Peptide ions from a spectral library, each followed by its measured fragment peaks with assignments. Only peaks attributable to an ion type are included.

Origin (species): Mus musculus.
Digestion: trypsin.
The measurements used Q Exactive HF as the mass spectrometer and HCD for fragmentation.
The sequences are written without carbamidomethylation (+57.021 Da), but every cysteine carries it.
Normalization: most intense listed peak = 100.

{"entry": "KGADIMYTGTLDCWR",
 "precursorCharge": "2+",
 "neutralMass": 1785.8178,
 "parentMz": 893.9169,
 "mz": [175.1196, 244.0932, 257.1606, 354.1776, 355.1588, 357.1766, 372.1876, 457.2774, 485.2740, 521.2287, 616.3118, 636.2596, 749.3396, 751.3776, 779.3740, 850.3847, 880.4221, 884.9124, 885.4099, 907.4080, 1008.4570, 1171.5201, 1266.5938, 1302.5618, 1415.6437, 1530.6823, 1601.7017, 1658.7297],
 "I": [13, 10, 11, 24, 10, 12, 56, 25, 29, 58, 28, 10, 11, 7, 24, 11, 12, 17, 21, 58, 80, 99, 17, 100, 40, 16, 9, 31],
 "annotation": ["y1", "internal GAD", "b3", "b4-H2O", "b4-NH3", "internal GADI", "b4", "a5", "b5", "y3", "b6", "y4", "y5", "a7", "b7", "y6", "b8", "parent-H2O++", "parent-NH3++", "y7", "y8", "y9", "b12", "y10", "y11", "y12", "y13", "y14"]}
Assignment confidence: firm, 99%